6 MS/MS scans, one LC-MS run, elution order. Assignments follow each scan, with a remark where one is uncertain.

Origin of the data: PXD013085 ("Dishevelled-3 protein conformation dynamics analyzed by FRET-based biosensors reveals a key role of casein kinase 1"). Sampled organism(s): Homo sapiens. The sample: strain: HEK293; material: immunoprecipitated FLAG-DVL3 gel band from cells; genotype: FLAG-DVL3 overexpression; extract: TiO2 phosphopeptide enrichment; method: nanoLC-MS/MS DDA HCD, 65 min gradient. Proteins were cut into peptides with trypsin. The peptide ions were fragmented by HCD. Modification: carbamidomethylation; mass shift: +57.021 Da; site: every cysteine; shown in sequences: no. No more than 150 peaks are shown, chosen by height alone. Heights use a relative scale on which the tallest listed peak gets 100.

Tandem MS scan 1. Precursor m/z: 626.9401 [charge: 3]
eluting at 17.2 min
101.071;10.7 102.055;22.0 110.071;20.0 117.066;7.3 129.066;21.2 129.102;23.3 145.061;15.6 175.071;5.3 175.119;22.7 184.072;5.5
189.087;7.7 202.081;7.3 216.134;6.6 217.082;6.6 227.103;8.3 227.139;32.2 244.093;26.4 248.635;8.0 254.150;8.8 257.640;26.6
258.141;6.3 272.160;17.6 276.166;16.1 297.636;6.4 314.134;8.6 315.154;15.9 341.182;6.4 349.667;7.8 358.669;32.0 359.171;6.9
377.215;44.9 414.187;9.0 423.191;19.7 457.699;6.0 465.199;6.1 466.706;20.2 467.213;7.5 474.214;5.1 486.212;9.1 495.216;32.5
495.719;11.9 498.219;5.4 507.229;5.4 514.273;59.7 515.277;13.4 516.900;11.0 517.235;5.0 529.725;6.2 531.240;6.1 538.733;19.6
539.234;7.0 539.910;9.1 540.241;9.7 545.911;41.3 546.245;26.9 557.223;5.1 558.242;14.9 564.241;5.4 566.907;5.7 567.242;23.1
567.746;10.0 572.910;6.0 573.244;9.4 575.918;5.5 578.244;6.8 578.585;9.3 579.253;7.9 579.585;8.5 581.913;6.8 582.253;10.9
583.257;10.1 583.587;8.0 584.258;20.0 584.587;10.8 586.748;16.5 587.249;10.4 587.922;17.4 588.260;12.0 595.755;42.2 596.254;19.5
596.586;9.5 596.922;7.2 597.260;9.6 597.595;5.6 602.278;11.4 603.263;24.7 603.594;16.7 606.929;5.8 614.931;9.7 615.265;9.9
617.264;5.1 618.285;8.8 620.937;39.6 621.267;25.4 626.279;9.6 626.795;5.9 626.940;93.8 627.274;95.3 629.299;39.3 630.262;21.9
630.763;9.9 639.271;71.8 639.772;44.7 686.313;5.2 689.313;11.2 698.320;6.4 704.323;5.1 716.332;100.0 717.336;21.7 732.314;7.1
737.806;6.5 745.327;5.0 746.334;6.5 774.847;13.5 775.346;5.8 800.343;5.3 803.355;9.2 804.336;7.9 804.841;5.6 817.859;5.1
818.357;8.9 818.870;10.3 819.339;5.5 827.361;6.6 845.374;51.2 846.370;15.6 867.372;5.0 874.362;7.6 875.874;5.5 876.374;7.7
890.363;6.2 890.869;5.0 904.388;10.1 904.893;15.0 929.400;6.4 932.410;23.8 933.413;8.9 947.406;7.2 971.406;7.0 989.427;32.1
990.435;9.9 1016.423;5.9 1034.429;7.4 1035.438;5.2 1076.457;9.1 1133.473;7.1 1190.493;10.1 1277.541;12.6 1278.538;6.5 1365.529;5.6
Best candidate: GGSASSQLDEGKCAY(+79.97)IR
Confidence: less likely
Observed mass: 1877.798 Da
Labelled peaks:
y1 175.12
y3 531.24
y4 602.28
y7 947.41
y7++ 474.21
y8 1076.46
y8++ 538.73
b3 202.08
b9 803.36
b10 932.41
b11 989.43
b13 1277.54
b13++ 639.27
y4-H2O 584.26
y8-H2O++ 529.73
y15-NH3++ 874.36
b3-H2O 184.07
b7-H2O 557.22
b11-H2O 971.41
b13-H2O++ 630.26
precursor-H2O+++ 620.94
precursor+++ 626.94
imm(Q) 101.07
imm(E) 102.06
y8++ isotope 539.23
precursor-H2O+++ isotope 621.27
precursor+++ isotope 627.27
b13-H2O++ isotope 630.76
b13++ isotope 639.77
b10 isotope 933.41
b11 isotope 990.44
b13 isotope 1278.54

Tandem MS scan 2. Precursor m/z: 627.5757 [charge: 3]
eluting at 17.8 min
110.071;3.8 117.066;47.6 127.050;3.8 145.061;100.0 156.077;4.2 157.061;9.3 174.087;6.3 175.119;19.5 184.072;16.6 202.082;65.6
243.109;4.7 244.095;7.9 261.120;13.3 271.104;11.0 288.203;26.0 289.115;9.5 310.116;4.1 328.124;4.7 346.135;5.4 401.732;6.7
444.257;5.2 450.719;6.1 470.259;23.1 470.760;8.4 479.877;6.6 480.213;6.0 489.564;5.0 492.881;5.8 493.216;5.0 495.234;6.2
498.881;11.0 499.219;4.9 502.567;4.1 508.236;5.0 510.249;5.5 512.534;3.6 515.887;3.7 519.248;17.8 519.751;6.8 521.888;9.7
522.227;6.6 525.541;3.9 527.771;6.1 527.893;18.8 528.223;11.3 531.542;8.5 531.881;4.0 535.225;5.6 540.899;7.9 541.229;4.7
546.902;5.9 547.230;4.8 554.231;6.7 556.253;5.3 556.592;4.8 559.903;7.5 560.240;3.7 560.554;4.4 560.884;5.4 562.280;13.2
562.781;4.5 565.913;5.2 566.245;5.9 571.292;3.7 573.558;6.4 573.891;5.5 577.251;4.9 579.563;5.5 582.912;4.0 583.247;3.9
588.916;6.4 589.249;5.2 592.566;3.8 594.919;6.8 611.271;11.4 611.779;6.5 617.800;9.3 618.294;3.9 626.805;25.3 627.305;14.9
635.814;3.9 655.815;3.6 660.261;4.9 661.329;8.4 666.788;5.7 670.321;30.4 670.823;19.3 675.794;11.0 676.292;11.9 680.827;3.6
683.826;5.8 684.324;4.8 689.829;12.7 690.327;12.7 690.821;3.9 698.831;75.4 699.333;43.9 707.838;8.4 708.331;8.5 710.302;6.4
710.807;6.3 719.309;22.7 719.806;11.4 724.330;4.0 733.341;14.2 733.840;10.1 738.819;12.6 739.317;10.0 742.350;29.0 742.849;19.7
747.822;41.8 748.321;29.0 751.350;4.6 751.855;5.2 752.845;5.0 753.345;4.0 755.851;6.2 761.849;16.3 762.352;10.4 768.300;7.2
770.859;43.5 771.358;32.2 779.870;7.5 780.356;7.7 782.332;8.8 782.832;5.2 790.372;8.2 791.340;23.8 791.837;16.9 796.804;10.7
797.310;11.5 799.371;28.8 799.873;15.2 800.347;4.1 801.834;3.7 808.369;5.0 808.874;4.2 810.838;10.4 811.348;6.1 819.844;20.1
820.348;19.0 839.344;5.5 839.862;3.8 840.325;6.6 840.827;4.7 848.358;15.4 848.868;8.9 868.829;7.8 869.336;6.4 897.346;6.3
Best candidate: SGGSGSES(+79.97)DHTTRSS(+79.97)LR
Confidence: about even
Other candidates: SGGSGSES(+79.97)DHTTRS(+79.97)SLR (less likely); SGGSGSES(+79.97)DHT(+79.97)TRSSLR (less likely); SGGSGSES(+79.97)DHTT(+79.97)RSSLR (less likely)
Observed mass: 1879.705 Da
Labelled peaks, taking the likeliest candidate:
y1 175.12
y2 288.20
y7++ 450.72
y8++ 519.25
y10++ 660.26
y12++ 768.30
y13++ 796.80
y14++ 840.33
y14+++ 560.55
y15++ 868.83
y15+++ 579.56
y16++ 897.35
b2 145.06
b3 202.08
b4 289.12
b5 346.14
y4-H3PO4 444.26
y7-H3PO4++ 401.73
y8-H3PO4++ 470.26
y9-H3PO4++ 527.77
y10-H3PO4++ 611.27
y11-H3PO4++ 675.79
y12-H3PO4++ 719.31
y13-H3PO4++ 747.82
y14-H3PO4++ 791.34
y15-H3PO4++ 819.84
y16-H3PO4++ 848.36
b2-H2O 127.05
b3-H2O 184.07
b4-H2O 271.10
b5-H2O 328.12
a2 117.07
a3 174.09
a4 261.12
precursor-H3PO4+++ 594.92
imm(H) 110.07
y8-H3PO4++ isotope 470.76
y8++ isotope 519.75
y14+++ isotope 560.88
y11-H3PO4++ isotope 676.29
y12-H3PO4++ isotope 719.81
y13-H3PO4++ isotope 748.32
y14-H3PO4++ isotope 791.84
y13++ isotope 797.31
y15-H3PO4++ isotope 820.35
y14++ isotope 840.83
y15++ isotope 869.34

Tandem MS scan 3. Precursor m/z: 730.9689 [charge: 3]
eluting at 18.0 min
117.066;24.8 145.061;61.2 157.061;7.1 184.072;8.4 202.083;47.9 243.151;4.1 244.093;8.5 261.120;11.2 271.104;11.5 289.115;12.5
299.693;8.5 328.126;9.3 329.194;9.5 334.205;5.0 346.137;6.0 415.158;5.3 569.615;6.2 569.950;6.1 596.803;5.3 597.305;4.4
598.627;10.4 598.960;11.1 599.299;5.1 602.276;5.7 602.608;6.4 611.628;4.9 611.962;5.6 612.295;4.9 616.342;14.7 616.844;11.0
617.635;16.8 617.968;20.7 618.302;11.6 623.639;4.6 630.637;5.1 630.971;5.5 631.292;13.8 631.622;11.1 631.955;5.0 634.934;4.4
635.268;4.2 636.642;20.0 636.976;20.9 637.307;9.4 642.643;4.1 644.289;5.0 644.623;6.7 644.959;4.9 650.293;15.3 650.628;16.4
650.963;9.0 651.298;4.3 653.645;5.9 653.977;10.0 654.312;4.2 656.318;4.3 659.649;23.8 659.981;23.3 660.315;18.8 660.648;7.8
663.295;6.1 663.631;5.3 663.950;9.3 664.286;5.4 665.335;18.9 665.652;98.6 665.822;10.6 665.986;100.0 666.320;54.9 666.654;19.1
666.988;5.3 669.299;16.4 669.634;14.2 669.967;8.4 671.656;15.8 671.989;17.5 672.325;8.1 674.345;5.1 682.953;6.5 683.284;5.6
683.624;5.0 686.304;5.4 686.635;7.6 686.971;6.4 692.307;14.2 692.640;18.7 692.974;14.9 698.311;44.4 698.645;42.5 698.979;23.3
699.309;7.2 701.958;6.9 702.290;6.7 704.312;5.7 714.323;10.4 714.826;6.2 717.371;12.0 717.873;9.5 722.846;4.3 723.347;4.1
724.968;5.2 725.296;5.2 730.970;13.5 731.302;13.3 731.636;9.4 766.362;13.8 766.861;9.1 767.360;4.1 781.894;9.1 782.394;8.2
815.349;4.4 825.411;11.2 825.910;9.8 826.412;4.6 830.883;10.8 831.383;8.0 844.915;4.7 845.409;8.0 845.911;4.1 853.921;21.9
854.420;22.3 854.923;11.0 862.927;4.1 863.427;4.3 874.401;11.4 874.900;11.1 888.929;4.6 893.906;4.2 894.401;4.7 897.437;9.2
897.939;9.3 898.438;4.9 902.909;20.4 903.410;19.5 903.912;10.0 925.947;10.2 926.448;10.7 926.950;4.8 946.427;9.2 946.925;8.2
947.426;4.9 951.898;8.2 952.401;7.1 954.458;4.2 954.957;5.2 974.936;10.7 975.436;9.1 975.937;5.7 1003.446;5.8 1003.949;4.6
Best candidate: SGGSGSESDHTTRS(+79.97)S(+79.97)LRGPR
Confidence: about even
Other candidates: SGGSGSESDHT(+79.97)TRSS(+79.97)LRGPR (less likely); SGGSGSESDHTT(+79.97)RSS(+79.97)LRGPR (less likely); SGGSGSESDHT(+79.97)TRS(+79.97)SLRGPR (less likely)
Observed mass: 2189.885 Da
Labelled peaks, taking the likeliest candidate:
y3 329.19
y4++ 243.15
y5++ 299.69
y11++ 714.32
y13++ 815.35
y16++ 951.90
y17+++ 663.95
y18+++ 682.95
y19+++ 701.96
b2 145.06
b3 202.08
b4 289.12
b5 346.14
y6-H3PO4++ 334.21
y10-H3PO4++ 596.80
y11-H3PO4++ 665.34
y12-H3PO4++ 722.85
y13-H3PO4++ 766.36
y14-H3PO4++ 830.88
y15-H3PO4++ 874.40
y16-H3PO4++ 902.91
y17-H3PO4++ 946.43
y18-H3PO4++ 974.94
y19-H3PO4++ 1003.45
b3-H2O 184.07
b4-H2O 271.10
b5-H2O 328.13
b6-H2O 415.16
a2 117.07
a4 261.12
precursor-H3PO4+++ 698.31
precursor-H2O+++ 724.97
precursor+++ 730.97
y10-H3PO4++ isotope 597.31
y17+++ isotope 664.29
y18+++ isotope 683.28
y18+++ 2nd isotope 683.62
precursor-H3PO4+++ isotope 698.65
precursor-H3PO4+++ 2nd isotope 698.98
precursor-H3PO4+++ 3rd isotope 699.31
y19+++ isotope 702.29
y11++ isotope 714.83
y12-H3PO4++ isotope 723.35
precursor-H2O+++ isotope 725.30
precursor+++ isotope 731.30
precursor+++ 2nd isotope 731.64
y13-H3PO4++ isotope 766.86
y13-H3PO4++ 2nd isotope 767.36
y14-H3PO4++ isotope 831.38
y15-H3PO4++ isotope 874.90
y16-H3PO4++ isotope 903.41
y16-H3PO4++ 2nd isotope 903.91
y17-H3PO4++ isotope 946.93
y17-H3PO4++ 2nd isotope 947.43
y16++ isotope 952.40
y18-H3PO4++ isotope 975.44
y18-H3PO4++ 2nd isotope 975.94
y19-H3PO4++ isotope 1003.95

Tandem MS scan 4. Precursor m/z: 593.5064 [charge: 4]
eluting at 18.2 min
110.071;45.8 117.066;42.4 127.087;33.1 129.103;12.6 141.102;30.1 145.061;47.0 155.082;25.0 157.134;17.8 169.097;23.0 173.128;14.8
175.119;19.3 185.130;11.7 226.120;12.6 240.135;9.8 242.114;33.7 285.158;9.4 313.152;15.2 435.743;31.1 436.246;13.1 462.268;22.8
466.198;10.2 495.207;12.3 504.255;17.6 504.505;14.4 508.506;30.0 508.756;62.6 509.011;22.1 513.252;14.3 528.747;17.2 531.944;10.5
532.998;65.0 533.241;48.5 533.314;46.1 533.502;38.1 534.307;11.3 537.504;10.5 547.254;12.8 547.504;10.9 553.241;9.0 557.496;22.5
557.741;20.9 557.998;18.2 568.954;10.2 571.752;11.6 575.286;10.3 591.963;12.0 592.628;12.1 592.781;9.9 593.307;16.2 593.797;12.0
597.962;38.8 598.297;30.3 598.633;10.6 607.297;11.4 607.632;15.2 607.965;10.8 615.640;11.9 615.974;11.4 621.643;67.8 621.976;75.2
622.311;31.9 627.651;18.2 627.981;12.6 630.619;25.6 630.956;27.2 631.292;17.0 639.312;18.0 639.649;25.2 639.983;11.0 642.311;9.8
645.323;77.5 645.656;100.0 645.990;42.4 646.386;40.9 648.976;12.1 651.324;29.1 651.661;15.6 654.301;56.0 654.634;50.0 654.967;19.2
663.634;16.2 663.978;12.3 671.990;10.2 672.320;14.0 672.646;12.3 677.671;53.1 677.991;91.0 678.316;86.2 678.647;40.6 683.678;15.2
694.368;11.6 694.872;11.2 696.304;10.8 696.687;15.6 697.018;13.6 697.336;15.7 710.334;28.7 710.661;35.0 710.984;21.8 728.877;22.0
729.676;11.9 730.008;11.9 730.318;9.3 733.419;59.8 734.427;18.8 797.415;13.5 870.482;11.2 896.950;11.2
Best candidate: SGPAAS(+79.97)EHS(+79.97)HRSHHSLASSLR
Confidence: more likely than not
Other candidates: SGPAAS(+79.97)EHSHRS(+79.97)HHSLASSLR (less likely)
Observed mass: 2369.996 Da
Labelled peaks, taking the likeliest candidate:
y1 175.12
y4 462.27
y6 646.39
y7 733.42
y8 870.48
y8++ 435.74
y12++ 694.37
y19++++ 557.50
y20++++ 571.75
b2 145.06
b3 242.11
b4 313.15
y13-H3PO4++ 728.88
y14-H3PO4++ 797.42
a2 117.07
a4 285.16
internal GPA 226.12
internal PAA 240.14
imm(H) 110.07
y8++ isotope 436.25
y12++ isotope 694.87
y7 isotope 734.43

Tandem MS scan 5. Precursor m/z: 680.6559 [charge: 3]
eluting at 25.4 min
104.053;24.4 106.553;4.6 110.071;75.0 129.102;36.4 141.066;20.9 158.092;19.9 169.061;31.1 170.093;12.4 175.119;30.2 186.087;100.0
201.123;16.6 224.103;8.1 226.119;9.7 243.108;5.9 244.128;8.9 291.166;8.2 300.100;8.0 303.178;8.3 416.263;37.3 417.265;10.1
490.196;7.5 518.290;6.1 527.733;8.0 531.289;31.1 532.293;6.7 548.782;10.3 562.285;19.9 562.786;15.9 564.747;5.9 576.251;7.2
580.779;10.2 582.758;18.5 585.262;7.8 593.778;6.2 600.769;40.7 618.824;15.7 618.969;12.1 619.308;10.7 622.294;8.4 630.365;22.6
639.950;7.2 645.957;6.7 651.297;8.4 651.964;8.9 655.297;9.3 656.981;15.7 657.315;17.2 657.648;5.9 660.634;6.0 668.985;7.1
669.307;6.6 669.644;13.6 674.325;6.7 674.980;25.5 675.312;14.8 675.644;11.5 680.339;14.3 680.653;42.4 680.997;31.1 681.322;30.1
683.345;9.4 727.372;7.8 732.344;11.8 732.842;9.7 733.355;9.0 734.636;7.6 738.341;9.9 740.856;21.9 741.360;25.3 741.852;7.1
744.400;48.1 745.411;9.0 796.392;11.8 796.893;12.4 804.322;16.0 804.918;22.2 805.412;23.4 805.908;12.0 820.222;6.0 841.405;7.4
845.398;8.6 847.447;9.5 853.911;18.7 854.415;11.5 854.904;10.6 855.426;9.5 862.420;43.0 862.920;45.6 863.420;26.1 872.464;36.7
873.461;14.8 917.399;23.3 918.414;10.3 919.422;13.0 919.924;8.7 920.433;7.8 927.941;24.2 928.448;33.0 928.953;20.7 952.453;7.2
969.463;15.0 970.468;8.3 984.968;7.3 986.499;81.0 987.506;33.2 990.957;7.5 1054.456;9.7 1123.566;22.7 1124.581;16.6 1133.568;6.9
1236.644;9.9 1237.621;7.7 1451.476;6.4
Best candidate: ANMDKDELHNQNVDLQR
Confidence: almost certain
Chemical formula: C82H134N28O31S; Observed mass: 2038.946 Da; Residues whose order the peaks leave open: none
Labelled peaks:
y1 175.12
y2 303.18
y3 416.26
y4 531.29
y5 630.37
y6 744.40
y7 872.46
y8 986.50
y9 1123.57
y9++ 562.29
y10 1236.64
y10++ 618.82
y11++ 683.35
y12++ 740.86
y13++ 804.92
y14++ 862.42
y15++ 927.94
y16++ 984.97
y16+++ 656.98
b2 186.09
b7 804.32
b8 917.40
b9 1054.46
b9++ 527.73
y6-NH3 727.37
y8-NH3 969.46
y12-NH3++ 732.34
y13-NH3++ 796.39
y14-NH3++ 853.91
y15-NH3++ 919.42
b2-NH3 169.06
b3-NH3 300.10
b10-NH3++ 576.25
a2 158.09
precursor-NH3+++ 674.98
precursor+++ 680.65
internal NQ 243.11
internal DK 244.13
internal MDKD 490.20
imm(M) 104.05
imm(H) 110.07
y3 isotope 417.27
y4 isotope 532.29
y9++ isotope 562.79
y16+++ isotope 657.32
y16+++ 2nd isotope 657.65
precursor-NH3+++ isotope 675.31
precursor-NH3+++ 2nd isotope 675.64
y12-NH3++ isotope 732.84
y12++ isotope 741.36
y13-NH3++ isotope 796.89
y14-NH3++ isotope 854.42
y14++ isotope 862.92
y14++ 2nd isotope 863.42
y7 isotope 873.46
y15-NH3++ isotope 919.92
y15-NH3++ 2nd isotope 920.43
y15++ isotope 928.45
y15++ 2nd isotope 928.95
y8-NH3 isotope 970.47
y8 isotope 987.51

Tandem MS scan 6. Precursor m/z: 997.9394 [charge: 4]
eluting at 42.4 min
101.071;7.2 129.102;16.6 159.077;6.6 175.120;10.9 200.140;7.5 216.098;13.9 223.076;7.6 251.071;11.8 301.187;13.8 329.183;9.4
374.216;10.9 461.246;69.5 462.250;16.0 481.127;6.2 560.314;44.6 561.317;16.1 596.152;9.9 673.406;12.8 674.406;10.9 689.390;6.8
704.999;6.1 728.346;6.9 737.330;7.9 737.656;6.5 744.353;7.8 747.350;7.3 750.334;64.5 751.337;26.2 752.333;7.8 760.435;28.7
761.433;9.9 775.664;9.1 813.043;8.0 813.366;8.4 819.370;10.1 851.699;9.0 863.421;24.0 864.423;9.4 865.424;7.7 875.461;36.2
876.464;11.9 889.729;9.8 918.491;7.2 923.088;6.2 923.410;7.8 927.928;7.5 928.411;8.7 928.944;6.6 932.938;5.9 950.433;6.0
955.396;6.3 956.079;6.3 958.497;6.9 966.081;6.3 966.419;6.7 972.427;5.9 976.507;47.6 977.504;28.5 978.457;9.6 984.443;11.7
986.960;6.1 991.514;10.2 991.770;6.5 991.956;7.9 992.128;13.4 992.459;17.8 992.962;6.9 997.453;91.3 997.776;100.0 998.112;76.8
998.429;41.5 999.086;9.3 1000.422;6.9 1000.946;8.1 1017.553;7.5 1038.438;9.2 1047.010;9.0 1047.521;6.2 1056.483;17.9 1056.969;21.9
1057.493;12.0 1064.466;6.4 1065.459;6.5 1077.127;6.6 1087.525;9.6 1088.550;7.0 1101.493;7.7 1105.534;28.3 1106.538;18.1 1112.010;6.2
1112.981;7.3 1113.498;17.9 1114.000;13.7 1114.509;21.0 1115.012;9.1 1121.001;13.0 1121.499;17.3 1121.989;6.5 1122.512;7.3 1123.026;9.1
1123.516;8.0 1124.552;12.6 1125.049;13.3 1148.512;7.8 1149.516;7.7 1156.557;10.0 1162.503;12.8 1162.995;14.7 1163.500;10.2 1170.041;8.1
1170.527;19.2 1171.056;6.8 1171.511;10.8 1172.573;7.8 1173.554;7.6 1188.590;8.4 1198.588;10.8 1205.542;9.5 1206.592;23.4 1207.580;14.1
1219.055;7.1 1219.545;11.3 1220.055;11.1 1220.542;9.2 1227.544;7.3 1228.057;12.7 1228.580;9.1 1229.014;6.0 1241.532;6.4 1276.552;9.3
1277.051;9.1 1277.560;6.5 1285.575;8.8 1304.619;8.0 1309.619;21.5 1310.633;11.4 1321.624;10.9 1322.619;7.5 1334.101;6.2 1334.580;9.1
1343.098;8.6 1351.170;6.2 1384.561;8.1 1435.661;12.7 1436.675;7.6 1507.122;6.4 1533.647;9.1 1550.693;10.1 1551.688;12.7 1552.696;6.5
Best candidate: no peptide assigned
Observed mass: 3987.728 Da